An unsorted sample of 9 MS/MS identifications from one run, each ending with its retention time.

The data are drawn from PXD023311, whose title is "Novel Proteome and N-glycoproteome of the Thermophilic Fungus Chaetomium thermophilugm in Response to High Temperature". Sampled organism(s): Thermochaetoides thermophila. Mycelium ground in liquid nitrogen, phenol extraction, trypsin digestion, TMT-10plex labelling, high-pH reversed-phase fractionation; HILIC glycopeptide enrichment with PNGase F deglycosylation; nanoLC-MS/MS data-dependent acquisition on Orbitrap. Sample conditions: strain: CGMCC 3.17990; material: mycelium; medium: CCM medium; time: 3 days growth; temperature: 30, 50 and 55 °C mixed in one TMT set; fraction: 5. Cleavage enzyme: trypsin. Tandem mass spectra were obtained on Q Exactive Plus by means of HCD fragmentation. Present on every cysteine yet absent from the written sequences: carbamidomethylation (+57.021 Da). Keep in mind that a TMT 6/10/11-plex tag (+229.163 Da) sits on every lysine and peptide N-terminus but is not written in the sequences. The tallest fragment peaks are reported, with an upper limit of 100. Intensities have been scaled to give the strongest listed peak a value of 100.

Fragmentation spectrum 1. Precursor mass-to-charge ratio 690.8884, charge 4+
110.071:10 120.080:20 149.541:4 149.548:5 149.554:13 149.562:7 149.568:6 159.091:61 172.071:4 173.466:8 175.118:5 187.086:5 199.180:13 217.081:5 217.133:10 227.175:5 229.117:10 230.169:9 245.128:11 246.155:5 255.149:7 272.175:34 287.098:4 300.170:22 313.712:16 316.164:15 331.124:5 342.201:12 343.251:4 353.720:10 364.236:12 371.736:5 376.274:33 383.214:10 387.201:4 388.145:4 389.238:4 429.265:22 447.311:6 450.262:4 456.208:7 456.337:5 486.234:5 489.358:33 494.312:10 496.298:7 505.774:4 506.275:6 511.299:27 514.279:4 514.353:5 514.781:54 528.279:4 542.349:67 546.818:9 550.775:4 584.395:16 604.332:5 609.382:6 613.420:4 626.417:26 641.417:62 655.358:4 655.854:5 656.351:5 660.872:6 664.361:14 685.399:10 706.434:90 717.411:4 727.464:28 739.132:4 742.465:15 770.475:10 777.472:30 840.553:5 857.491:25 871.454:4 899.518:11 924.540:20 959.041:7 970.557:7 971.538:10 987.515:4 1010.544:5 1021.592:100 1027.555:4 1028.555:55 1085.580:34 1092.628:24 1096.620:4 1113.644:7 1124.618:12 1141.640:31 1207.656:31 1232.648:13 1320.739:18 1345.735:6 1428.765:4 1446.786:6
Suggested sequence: AGALVTDNGLWIIDAPFAPLLHAR [99%]
Fragment annotation: 110.071 [Imm-H]; 120.080 [Imm-F]; 159.091 [Imm-W]; 172.071 [int. NG]; 175.118 [y1]; 199.180 [int. II-28]; 217.081 [int. TD]; 217.133 [int. PF-28]; 227.175 [int. II]; 229.117 [int. ID]; 230.169 [whole tag]; 245.128 [int. PF]; 246.155 [y2]; 272.175 [int. LW-28]; 287.098 [int. DNG]; 300.170 [int. LW]; 316.164 [int. APF]; 331.124 [int. TDN]; 342.201 [int. IID]; 353.720 [y6^2]; 364.236 [int. LLH]; 383.214 [y3]; 387.201 [int. APFA]; 388.145 [int. TDNG]; 389.238 [y7^2]; 429.265 [b3]; 496.298 [y4]; 511.299 [y9^2]; 514.353 [a4]; 528.279 [int. WIID]; 542.349 [b4]; 546.818 [y10^2]; 604.332 [y11^2]; 609.382 [y5]; 613.420 [a5]; 641.417 [b5]; 660.872 [y12^2]; 706.434 [y6]; 717.411 [y13^2]; 742.465 [b6]; 777.472 [y7]; 857.491 [b7]; 924.540 [y8]; 971.538 [b8]; 1010.544 [b9-18]; 1021.592 [y9]; 1028.555 [b9]; 1092.628 [y10]; 1113.644 [a10]; 1124.618 [b10-17]; 1141.640 [b10]; 1207.656 [y11]; 1320.739 [y12]
Eluted at 35.5 min

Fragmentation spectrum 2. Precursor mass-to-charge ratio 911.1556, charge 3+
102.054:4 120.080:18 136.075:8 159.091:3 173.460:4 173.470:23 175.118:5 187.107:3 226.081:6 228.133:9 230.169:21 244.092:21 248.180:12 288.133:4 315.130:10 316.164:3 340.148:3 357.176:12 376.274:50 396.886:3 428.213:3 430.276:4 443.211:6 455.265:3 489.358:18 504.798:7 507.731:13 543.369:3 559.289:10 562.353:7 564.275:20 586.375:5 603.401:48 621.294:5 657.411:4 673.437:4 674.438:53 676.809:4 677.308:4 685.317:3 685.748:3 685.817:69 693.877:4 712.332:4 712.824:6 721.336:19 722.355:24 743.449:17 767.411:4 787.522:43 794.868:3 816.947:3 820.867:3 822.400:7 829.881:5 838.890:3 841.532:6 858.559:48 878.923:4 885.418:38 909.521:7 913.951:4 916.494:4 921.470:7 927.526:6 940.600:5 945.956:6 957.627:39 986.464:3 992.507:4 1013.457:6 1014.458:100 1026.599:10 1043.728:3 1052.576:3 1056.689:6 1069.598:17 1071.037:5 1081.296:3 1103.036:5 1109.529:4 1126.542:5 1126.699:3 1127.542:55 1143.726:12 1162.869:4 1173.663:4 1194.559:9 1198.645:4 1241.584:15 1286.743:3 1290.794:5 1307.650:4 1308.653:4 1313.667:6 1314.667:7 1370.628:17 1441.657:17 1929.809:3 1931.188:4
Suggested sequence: DVDYYEINEAFSVVALANIK [99%]
Fragment annotation: 102.054 [Imm-E]; 120.080 [Imm-F]; 136.075 [Imm-Y]; 187.107 [int. SV]; 226.081 [int. NE-18]; 228.133 [int. IN]; 230.169 [whole tag]; 244.092 [int. NE]; 315.130 [int. NEA]; 357.176 [int. EIN]; 376.274 [y1]; 428.213 [int. INEA]; 489.358 [y2]; 559.289 [b3]; 586.375 [y3-17]; 603.401 [y3]; 657.411 [y4-17]; 674.438 [y4]; 722.355 [b4]; 787.522 [y5]; 841.532 [y6-17]; 858.559 [y6]; 885.418 [b5]; 940.600 [y7-17]; 957.627 [y7]; 986.464 [a6]; 1014.458 [b6]; 1056.689 [y8]; 1109.529 [b7-18]; 1126.699 [y9-17]; 1127.542 [b7]; 1143.726 [y9]; 1241.584 [b8]; 1290.794 [y10]; 1370.628 [b9]; 1441.657 [b10]
Eluted at 36.2 min

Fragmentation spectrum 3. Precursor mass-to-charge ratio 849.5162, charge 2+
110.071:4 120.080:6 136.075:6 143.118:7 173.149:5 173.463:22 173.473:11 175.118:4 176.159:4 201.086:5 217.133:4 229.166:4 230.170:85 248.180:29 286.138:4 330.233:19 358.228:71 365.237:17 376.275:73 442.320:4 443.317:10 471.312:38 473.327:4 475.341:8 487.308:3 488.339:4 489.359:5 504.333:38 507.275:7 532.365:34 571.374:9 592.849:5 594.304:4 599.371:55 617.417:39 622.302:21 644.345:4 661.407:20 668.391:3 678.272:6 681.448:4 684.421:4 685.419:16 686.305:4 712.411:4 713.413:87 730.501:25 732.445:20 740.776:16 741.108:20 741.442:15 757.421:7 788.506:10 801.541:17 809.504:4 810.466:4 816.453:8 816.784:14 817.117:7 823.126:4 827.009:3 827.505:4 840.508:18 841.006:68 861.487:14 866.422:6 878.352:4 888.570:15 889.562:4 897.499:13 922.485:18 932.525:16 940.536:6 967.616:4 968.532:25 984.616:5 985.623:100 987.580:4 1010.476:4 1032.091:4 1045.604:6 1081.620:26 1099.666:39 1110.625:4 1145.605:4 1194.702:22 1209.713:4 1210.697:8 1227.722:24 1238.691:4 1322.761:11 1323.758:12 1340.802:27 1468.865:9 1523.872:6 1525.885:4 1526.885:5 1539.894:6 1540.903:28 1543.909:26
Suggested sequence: QLQNPSALLQK [99%]
Fragment annotation: 230.170 [whole tag]; 330.233 [a1]; 358.228 [b1]; 376.275 [y1]; 443.317 [a2]; 471.312 [b2]; 487.308 [y2-17]; 504.333 [y2]; 571.374 [a3]; 599.371 [b3]; 617.417 [y3]; 685.419 [a4]; 713.413 [b4]; 730.501 [y4]; 801.541 [y5]; 810.466 [b5]; 840.508 [parent-18^2]; 841.006 [parent-17^2]; 888.570 [y6]; 897.499 [b6]; 940.536 [a7]; 967.616 [y7-18]; 968.532 [b7]; 985.623 [y7]; 1081.620 [b8]; 1099.666 [y8]; 1194.702 [b9]; 1209.713 [y9-18]; 1210.697 [y9-17]; 1227.722 [y9]; 1322.761 [b10]; 1323.758 [b10 13C]; 1340.802 [y10]
Eluted at 23.6 min

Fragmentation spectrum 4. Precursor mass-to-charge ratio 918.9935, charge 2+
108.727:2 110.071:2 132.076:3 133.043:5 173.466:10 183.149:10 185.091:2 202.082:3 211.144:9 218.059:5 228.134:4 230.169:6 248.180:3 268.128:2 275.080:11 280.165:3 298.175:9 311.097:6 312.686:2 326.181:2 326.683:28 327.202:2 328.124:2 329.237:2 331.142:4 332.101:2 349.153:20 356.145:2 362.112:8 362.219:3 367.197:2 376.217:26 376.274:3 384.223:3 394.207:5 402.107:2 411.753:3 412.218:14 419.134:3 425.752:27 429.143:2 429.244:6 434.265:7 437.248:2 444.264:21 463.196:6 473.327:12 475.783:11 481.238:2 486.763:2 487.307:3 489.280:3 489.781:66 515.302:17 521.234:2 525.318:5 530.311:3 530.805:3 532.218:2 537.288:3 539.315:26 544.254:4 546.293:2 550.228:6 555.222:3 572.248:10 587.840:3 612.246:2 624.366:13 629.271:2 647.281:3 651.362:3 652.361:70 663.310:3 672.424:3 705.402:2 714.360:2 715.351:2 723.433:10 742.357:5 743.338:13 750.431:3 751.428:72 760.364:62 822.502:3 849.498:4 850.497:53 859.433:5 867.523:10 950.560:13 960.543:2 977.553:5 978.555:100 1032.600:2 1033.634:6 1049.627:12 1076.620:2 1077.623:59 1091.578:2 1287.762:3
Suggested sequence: VDAHVVQVPLSNCGL [99%]
Fragment annotation: 110.071 [Imm-H]; 133.043 [Imm-C(cam)]; 183.149 [int. PL-28]; 202.082 [int. SN]; 211.144 [int. PL]; 218.059 [int. CG]; 228.134 [int. VQ]; 230.169 [whole tag]; 275.080 [int. NC]; 280.165 [int. PLS-18]; 298.175 [int. PLS]; 327.202 [int. VVQ]; 329.237 [b1]; 331.142 [y3-18]; 332.101 [int. NCG]; 349.153 [y3]; 362.112 [int. SNC]; 412.218 [int. PLSN]; 419.134 [int. SNCG]; 444.264 [b2]; 463.196 [y4]; 487.307 [a3]; 489.781 [b7^2]; 515.302 [b3]; 530.311 [b8-18^2]; 530.805 [b8-17^2]; 532.218 [y5-18]; 539.315 [b8^2]; 550.228 [y5]; 572.248 [int. PLSNC]; 587.840 [b9^2]; 624.366 [a4]; 629.271 [int. PLSNCG]; 652.361 [b4]; 663.310 [y6]; 723.433 [a5]; 742.357 [y7-18]; 743.338 [y7-17]; 751.428 [b5]; 760.364 [y7]; 822.502 [a6]; 850.497 [b6]; 859.433 [y8]; 950.560 [a7]; 960.543 [b7-18]; 978.555 [b7]; 1049.627 [a8]; 1077.623 [b8]; 1287.762 [b10]
Eluted at 25.2 min

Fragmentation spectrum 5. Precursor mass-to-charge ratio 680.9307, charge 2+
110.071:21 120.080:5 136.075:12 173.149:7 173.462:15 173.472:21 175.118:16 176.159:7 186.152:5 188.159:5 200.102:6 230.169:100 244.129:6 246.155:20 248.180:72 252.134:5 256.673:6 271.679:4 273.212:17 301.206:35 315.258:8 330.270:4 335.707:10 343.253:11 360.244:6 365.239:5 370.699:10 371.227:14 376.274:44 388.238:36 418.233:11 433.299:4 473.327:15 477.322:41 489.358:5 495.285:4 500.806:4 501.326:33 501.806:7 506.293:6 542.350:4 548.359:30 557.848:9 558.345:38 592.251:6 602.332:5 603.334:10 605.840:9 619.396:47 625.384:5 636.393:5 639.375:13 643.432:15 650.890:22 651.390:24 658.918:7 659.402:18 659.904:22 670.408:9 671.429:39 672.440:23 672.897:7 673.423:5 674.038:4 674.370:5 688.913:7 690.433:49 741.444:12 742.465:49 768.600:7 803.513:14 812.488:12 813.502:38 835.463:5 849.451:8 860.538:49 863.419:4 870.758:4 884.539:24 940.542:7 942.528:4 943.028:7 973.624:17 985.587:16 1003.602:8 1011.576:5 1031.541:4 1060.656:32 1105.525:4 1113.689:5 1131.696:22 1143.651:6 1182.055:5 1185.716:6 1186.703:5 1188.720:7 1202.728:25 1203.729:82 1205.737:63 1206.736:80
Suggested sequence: ASLGLAAATK [99%]
Fragment annotation: 230.169 [whole tag]; 244.129 [int. AAT]; 273.212 [a1]; 301.206 [b1]; 360.244 [a2]; 371.227 [int. SLGL]; 376.274 [y1]; 388.238 [b2]; 473.327 [a3]; 477.322 [y2]; 501.326 [b3]; 548.359 [y3]; 558.345 [b4]; 619.396 [y4]; 643.432 [a5]; 671.429 [b5]; 690.433 [y5]; 742.465 [b6]; 803.513 [y6]; 813.502 [b7]; 860.538 [y7]; 884.539 [b8]; 973.624 [y8]; 985.587 [b9]; 1060.656 [y9]
Eluted at 19.6 min

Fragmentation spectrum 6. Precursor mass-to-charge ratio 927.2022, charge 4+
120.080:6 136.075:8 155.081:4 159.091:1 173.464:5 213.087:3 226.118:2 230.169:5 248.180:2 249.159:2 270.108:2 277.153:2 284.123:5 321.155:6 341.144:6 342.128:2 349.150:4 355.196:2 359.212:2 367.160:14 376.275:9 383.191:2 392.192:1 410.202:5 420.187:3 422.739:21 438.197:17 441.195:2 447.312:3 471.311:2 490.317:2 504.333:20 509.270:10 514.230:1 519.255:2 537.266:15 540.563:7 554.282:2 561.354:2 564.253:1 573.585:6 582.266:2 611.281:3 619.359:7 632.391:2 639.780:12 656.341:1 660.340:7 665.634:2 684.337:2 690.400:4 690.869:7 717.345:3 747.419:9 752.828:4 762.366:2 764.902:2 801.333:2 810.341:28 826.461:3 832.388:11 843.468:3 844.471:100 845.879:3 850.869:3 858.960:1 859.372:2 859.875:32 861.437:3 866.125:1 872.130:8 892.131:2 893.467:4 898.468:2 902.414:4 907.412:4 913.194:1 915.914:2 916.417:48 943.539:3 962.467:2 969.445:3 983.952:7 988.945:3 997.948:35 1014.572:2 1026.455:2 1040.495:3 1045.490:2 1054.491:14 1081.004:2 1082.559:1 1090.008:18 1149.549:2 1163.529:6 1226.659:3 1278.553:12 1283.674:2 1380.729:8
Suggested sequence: ESVDGDHGHDPEDVLYIAFPGPDAVPGADGAK [99%]
Fragment annotation: 120.080 [Imm-F]; 136.075 [Imm-Y]; 155.081 [int. PG]; 213.087 [int. DP]; 226.118 [int. PGA]; 230.169 [whole tag]; 249.159 [int. LY-28]; 270.108 [int. GPD]; 277.153 [int. LY]; 284.123 [int. PDA]; 341.144 [int. GPDA]; 342.128 [int. DPE]; 359.212 [b1]; 367.160 [int. PGPD]; 376.275 [y1]; 383.191 [int. PDAV]; 422.739 [y7^2]; 438.197 [int. PGPDA]; 441.195 [int. PEDV]; 447.312 [y2]; 504.333 [y3]; 537.266 [int. PGPDAV]; 540.563 [b13^3]; 554.282 [int. PEDVL]; 573.585 [b14^3]; 582.266 [b9^2]; 611.281 [b15^3]; 619.359 [y4]; 639.780 [b10^2]; 660.340 [b4]; 665.634 [b16^3]; 690.400 [y5]; 690.869 [y13^2]; 717.345 [int. PEDVLY]; 747.419 [y6]; 752.828 [b12^2]; 801.333 [b13-18^2]; 810.341 [b13^2]; 826.461 [y7-18]; 832.388 [b6]; 844.471 [y7]; 850.869 [b14-18^2]; 859.875 [b14^2]; 907.412 [b15-18^2]; 916.417 [b15^2]; 943.539 [y8]; 969.445 [b7]; 988.945 [b16-18^2]; 997.948 [b16^2]; 1014.572 [y9]; 1045.490 [b17-18^2]; 1054.491 [b17^2]; 1081.004 [b18-18^2]; 1090.008 [b18^2]; 1163.529 [b9]; 1226.659 [y11]; 1278.553 [b10]; 1283.674 [y12]; 1380.729 [y13]
Eluted at 28.7 min

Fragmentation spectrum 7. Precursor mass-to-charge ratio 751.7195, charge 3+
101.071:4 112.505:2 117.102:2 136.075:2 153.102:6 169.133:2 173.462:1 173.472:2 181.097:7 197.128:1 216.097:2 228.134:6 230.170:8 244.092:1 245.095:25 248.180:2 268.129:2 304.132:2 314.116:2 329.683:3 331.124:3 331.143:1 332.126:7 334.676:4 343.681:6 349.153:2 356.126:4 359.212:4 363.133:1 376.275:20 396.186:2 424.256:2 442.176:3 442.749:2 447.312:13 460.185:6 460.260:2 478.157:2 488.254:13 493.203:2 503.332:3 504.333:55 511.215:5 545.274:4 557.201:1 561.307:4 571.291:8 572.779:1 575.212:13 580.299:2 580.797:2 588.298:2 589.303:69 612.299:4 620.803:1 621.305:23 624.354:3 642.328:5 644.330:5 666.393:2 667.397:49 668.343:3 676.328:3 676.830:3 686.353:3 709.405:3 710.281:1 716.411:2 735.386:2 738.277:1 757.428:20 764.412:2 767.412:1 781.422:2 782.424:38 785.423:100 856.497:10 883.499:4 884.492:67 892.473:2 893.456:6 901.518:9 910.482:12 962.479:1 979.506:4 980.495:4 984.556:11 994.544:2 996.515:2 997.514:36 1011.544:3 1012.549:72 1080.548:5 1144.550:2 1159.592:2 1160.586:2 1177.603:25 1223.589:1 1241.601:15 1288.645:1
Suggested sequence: EETPVVQPM(ox)SQDYGAK [99%]
Fragment annotation: 101.071 [Imm-Q]; 136.075 [Imm-Y]; 169.133 [int. PV-28]; 197.128 [int. PV]; 216.097 [int. SQ]; 228.134 [int. VQ]; 230.170 [whole tag]; 244.092 [int. QD]; 245.095 [int. PM(ox)]; 314.116 [int. PM(ox)S-18]; 331.124 [int. SQD]; 332.126 [int. PM(ox)S]; 359.212 [b1]; 363.133 [int. M(ox)SQ]; 376.275 [y1]; 424.256 [int. PVVQ]; 447.312 [y2]; 460.185 [int. QPM(ox)S]; 460.260 [a2]; 478.157 [int. M(ox)SQD]; 488.254 [b2]; 504.333 [y3]; 561.307 [a3]; 571.291 [b3-18]; 572.779 [y8^2]; 575.212 [int. PM(ox)SQD]; 589.303 [b3]; 612.299 [y9-18^2]; 621.305 [y9^2]; 667.397 [y4]; 668.343 [b4-18]; 676.328 [y10-18^2]; 676.830 [y10-18^2 13C]; 686.353 [b4]; 738.277 [int. PM(ox)SQDY]; 757.428 [a5]; 764.412 [y5-18]; 767.412 [b5-18]; 782.424 [y5]; 785.423 [b5]; 856.497 [a6]; 884.492 [b6]; 892.473 [y6-18]; 893.456 [y6-17]; 910.482 [y6]; 979.506 [y7-18]; 980.495 [y7-17]; 984.556 [a7]; 994.544 [b7-18]; 997.514 [y7]; 1012.549 [b7]; 1080.548 [y8-64]; 1144.550 [y8]; 1177.603 [y9-64]; 1223.589 [y9-18]; 1241.601 [y9]
Eluted at 16.0 min

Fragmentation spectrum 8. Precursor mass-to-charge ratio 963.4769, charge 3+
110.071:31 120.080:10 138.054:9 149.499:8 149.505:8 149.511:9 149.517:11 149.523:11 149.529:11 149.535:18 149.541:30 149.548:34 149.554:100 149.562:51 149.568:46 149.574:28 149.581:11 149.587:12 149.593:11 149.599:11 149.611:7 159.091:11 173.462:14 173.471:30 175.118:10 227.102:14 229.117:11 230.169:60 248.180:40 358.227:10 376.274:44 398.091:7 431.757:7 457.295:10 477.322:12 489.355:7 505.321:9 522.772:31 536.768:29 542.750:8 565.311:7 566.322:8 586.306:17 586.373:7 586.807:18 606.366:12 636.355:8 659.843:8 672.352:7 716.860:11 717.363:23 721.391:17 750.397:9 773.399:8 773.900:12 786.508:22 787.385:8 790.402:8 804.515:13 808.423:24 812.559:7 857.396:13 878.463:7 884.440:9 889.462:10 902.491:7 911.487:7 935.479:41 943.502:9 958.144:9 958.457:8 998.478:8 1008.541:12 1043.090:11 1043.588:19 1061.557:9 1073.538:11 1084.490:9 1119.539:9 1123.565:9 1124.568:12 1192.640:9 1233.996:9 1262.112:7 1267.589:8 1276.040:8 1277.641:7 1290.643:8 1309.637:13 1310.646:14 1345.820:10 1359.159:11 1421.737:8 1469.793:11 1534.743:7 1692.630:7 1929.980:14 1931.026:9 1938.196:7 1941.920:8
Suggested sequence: YTAANQGHVFNFWDSLSSEEK [99%]
Fragment annotation: 110.071 [Imm-H]; 120.080 [Imm-F]; 159.091 [Imm-W]; 230.169 [whole tag]; 376.274 [y1]; 505.321 [y2]; 536.768 [b8^2]; 565.311 [b3]; 586.306 [b9^2]; 586.807 [b9^2 13C]; 636.355 [b4]; 659.843 [b10^2]; 716.860 [b11^2]; 721.391 [y4]; 750.397 [b5]; 790.402 [b12^2]; 808.423 [y5]; 878.463 [b6]; 935.479 [b7]; 1008.541 [y7]; 1119.539 [b18-17^2]; 1123.565 [y8]; 1124.568 [y8 13C]; 1309.637 [y9]; 1310.646 [y9 13C]
Eluted at 30.5 min

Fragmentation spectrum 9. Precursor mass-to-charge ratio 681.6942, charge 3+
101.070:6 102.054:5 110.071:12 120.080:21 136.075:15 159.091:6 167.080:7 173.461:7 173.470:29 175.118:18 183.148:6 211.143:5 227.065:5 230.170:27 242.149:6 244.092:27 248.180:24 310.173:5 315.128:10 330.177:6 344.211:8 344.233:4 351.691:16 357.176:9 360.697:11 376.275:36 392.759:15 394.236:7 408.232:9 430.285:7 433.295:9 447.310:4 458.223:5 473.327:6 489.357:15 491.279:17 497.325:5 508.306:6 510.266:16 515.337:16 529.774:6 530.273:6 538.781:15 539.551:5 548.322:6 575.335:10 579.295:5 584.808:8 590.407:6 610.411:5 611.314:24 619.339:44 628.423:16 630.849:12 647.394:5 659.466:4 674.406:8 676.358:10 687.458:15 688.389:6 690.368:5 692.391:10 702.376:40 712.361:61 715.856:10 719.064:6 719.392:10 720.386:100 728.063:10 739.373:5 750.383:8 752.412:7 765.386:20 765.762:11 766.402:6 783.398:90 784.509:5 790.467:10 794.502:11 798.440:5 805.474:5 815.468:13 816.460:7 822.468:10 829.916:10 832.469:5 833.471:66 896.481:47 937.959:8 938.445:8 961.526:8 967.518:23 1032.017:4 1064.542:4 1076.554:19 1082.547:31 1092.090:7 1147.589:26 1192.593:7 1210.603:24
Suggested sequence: NFQTIQDALATTYTAR [99%]
Fragment annotation: 101.070 [Imm-Q]; 120.080 [Imm-F]; 136.075 [Imm-Y]; 175.118 [y1]; 230.170 [whole tag]; 242.149 [int. IQ]; 244.092 [int. QD]; 315.128 [int. QDA]; 330.177 [y3-17]; 344.211 [b1]; 357.176 [int. IQD]; 458.223 [int. TIQD]; 491.279 [b2]; 510.266 [y4]; 611.314 [y5]; 619.339 [b3]; 692.391 [a4]; 702.376 [b4-18]; 712.361 [y6]; 720.386 [b4]; 765.386 [y7-18]; 783.398 [y7]; 805.474 [a5]; 833.471 [b5]; 896.481 [y8]; 961.526 [b6]; 967.518 [y9]; 1064.542 [y10-18]; 1076.554 [b7]; 1082.547 [y10]; 1147.589 [b8]; 1192.593 [y11-18]; 1210.603 [y11]
Eluted at 30.7 min